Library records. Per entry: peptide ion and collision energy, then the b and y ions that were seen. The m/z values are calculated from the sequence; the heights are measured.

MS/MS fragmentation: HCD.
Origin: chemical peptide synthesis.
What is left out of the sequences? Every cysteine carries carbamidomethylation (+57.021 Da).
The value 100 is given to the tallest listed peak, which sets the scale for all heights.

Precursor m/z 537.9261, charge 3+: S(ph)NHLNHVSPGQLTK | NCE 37
* 147.113=27 (y1)
* 248.160=28 (y2)
* 322.192=23 (y6 2+)
* 361.245=18 (y3)
* 365.708=2 (y7 2+)
* 392.150=9 (b6 2+)
* 419.107=3 (b3)
* 483.772=4 (y9 2+)
* 489.303=7 (y4)
* 546.325=26 (y5)
* 562.238=2 (b10 2+)
* 597.336=2 (y11 2+)
* 643.377=97 (y6)
* 646.234=6 (b5)
* 665.865=2 (y12 2+)
* 730.409=100 (y7)
* 783.293=10 (b6)
* 829.478=12 (y8)
* 882.362=1 (b7)
* 966.537=1 (y9)
* 1080.580=1 (y10)

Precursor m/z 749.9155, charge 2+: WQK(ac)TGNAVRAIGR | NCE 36
* 175.119=100 (y1)
* 232.140=55 (y2)
* 315.145=12 (b2)
* 345.224=17 (y3)
* 416.262=85 (y4)
* 457.270=12 (y9 2+)
* 485.251=59 (b3)
* 507.794=14 (y10 2+)
* 542.288=11 (b9 2+)
* 577.807=10 (b10 2+)
* 913.533=16 (y9)
* 1014.580=35 (y10)
* 1083.569=49 (b9)
* 1324.712=32 (b12)

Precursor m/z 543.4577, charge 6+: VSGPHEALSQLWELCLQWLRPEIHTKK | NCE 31
* 147.113=15 (y1)
* 187.108=18 (b2)
* 275.208=18 (y2)
* 376.255=20 (y3)
* 396.206=18 (b8 2+)
* 439.722=18 (b9 2+)
* 503.751=30 (b10 2+)
* 504.801=22 (y8 2+)
* 513.314=10 (y4)
* 516.972=2 (y12 3+)
* 560.293=15 (b11 2+)
* 561.343=30 (y9 2+)
* 570.315=20 (y13 3+)
* 607.283=5 (b6)
* 608.010=15 (y14 3+)
* 626.398=8 (y5)
* 653.333=10 (b12 2+)
* 654.383=92 (y10 2+)
* 678.321=25 (b7)
* 718.412=95 (y11 2+)
* 774.396=5 (b14 2+)
* 774.954=100 (y12 2+)
* 791.405=55 (b8)
* 852.494=20 (y7)
* 854.969=80 (y13 2+)
* 878.437=20 (b9)
* 911.511=38 (y14 2+)
* 976.033=15 (y15 2+)
* 1006.495=45 (b10)
* 1119.579=12 (b11)

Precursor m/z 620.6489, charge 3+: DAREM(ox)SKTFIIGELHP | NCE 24
* 116.071=69 (y1)
* 253.130=19 (y2)
* 366.214=25 (y3)
* 417.692=12 (b7 2+)
* 468.216=44 (b8 2+)
* 541.750=38 (b9 2+)
* 552.278=56 (y5)
* 598.292=56 (b10 2+)
* 654.834=38 (b11 2+)
* 665.362=50 (y6)
* 706.282=19 (b6)
* 747.867=31 (b13 2+)
* 778.446=31 (y7)
* 804.409=81 (b14 2+)
* 834.377=25 (b7)
* 872.938=100 (b15 2+)
* 925.514=25 (y8)

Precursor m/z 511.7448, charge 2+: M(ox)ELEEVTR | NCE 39
* 175.119=49 (y1)
* 276.167=20 (y2)
* 277.085=29 (b2)
* 375.235=44 (y3)
* 390.169=14 (b3)
* 504.278=59 (y4)
* 633.320=100 (y5)
* 746.404=93 (y6)
* 875.447=24 (y7)

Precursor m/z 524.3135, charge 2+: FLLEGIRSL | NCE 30
* 132.102=1 (y1)
* 219.134=1 (y2)
* 261.160=45 (b2)
* 374.244=6 (b3)
* 375.235=5 (y3)
* 394.237=6 (y7 2+)
* 450.779=1 (y8 2+)
* 488.319=3 (y4)
* 503.286=2 (b4)
* 545.341=42 (y5)
* 674.383=56 (y6)
* 787.467=100 (y7)
* 829.493=1 (b7)
* 900.551=9 (y8)

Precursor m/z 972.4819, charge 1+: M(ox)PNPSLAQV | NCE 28
* 245.095=26 (b2)
* 246.145=7 (y2)
* 317.182=12 (y3)
* 359.138=24 (b3)
* 543.223=20 (b5)
* 614.351=100 (y6)
* 656.307=35 (b6)
* 727.344=54 (b7)
* 728.394=10 (y7)
* 855.403=19 (b8)

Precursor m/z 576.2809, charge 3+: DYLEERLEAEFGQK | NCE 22
* 279.098=24 (b2)
* 392.182=6 (b3)
* 403.688=1 (b6 2+)
* 479.261=2 (y4)
* 521.224=2 (b4)
* 524.751=2 (b8 2+)
* 539.288=3 (y9 2+)
* 603.809=13 (y10 2+)
* 608.304=2 (y5)
* 668.331=52 (y11 2+)
* 679.341=5 (y6)
* 724.873=100 (y12 2+)
* 808.384=2 (y7)

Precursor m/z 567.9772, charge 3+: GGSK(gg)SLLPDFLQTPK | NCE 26
* 115.050=1 (b2)
* 147.113=1 (y1)
* 244.166=3 (y2)
* 322.672=2 (b6 2+)
* 345.213=3 (y3)
* 367.216=1 (y6 2+)
* 379.214=2 (b7 2+)
* 444.220=1 (b4)
* 473.256=100 (y8 2+)
* 529.798=5 (y9 2+)
* 531.252=1 (b5)
* 558.788=2 (b10 2+)
* 586.356=7 (y5)
* 644.336=30 (b6)
* 729.883=2 (b13 2+)
* 733.424=11 (y6)
* 750.925=1 (y12 2+)
* 757.420=38 (b7)
* 794.441=2 (y13 2+)
* 848.451=11 (y7)
* 945.504=50 (y8)
* 969.500=2 (b9)

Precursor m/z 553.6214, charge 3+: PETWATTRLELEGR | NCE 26
* 227.103=23 (b2)
* 232.140=6 (y2)
* 328.150=8 (b3)
* 474.267=2 (y4)
* 537.799=9 (y9 2+)
* 573.317=23 (y10 2+)
* 666.357=29 (y11 2+)
* 716.394=2 (y6)
* 716.881=100 (y12 2+)
* 781.402=41 (y13 2+)